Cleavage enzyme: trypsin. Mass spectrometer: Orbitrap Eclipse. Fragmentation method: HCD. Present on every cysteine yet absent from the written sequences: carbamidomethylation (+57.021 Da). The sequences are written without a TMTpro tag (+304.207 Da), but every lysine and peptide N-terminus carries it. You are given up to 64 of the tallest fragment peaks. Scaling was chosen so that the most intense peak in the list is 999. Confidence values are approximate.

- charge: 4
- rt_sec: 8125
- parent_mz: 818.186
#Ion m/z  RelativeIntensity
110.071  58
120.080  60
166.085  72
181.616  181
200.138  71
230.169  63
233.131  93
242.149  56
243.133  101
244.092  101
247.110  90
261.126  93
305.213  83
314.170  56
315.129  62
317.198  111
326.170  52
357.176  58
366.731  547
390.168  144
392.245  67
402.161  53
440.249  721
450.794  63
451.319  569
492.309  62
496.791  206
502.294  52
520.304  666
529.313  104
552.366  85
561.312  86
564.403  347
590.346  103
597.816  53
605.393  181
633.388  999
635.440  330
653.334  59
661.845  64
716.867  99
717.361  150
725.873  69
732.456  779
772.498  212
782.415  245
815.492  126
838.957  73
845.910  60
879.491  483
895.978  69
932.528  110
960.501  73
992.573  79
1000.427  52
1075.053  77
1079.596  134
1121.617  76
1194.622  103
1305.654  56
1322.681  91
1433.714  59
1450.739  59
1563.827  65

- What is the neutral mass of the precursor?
  From (m/z − 1.00728) × 4 we get 3268.715 Da.

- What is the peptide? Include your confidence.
  SQIVM(ox)LEASAENILQQDFCHAIK (0.99)

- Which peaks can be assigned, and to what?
  H immonium at 110.071, F immonium at 120.080, int(M(ox)L-CO) at 233.131, int(QI) at 242.149, int(LE) at 243.133, int(EN) at 244.092, int(VM(ox)) at 247.110, int(M(ox)L) at 261.126, cleaved tag at 305.213, int(LEA) at 314.170, int(AEN) at 315.129, int(ENI) at 357.176, int(M(ox)LE) at 390.168, b1 at 392.245, int(SAEN) at 402.161, y1 at 451.319, a2 at 492.309, b2-H2O at 502.294, b2 at 520.304, y2 at 564.403, y7++ at 597.816, a3 at 605.393, b3 at 633.388, y3 at 635.440, y8-NH3++ at 653.334, y8++ at 661.845, y9-H2O++ at 716.867, y9-NH3++ at 717.361, y9++ at 725.873, b4 at 732.456, y4 at 772.498, y10++ at 782.415, b5-CH4SO at 815.492, y11++ at 838.957, b5 at 879.491, y12++ at 895.978, y5 at 932.528, y13++ at 960.501, b6 at 992.573, y16++ at 1075.053, y6 at 1079.596, b7 at 1121.617, y7 at 1194.622, y8-NH3 at 1305.654, y8 at 1322.681, y9-NH3 at 1433.714, y9 at 1450.739, y10 at 1563.827

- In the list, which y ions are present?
  y1, y2, y3, y4, y5, y6, y7, y8, y9, y10, y11, y12, y13 and y16.